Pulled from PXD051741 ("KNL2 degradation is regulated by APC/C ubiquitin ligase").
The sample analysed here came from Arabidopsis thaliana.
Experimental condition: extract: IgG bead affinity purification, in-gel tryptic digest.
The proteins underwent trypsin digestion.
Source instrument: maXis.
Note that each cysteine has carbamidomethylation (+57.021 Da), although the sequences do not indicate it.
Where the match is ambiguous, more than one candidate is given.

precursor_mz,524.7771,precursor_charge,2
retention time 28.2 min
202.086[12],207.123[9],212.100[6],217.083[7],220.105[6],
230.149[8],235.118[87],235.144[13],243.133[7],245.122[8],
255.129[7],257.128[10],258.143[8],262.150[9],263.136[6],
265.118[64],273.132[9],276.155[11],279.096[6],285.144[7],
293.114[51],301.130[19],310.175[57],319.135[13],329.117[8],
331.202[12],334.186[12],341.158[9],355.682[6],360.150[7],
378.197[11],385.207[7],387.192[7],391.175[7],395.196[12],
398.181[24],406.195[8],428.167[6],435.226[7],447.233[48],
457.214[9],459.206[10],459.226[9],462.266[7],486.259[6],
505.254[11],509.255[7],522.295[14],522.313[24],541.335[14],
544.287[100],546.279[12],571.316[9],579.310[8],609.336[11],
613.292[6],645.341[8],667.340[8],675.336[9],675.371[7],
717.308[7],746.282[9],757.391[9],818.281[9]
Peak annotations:
265.12  a2
293.11  b2
310.18  y2
334.19  internal-VPH
378.20  a3
398.18  internal-PHY
406.20  b3
447.23  y3
544.29  y4
Possible peptides:
  YELVPHYK (fairly confident)
Molecular formula: C51H73N11O13 | Calculated mass: 1047.5389 Da | Precursor mass error: +0.7 ppm | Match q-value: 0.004 | Observed mass: 1047.540 Da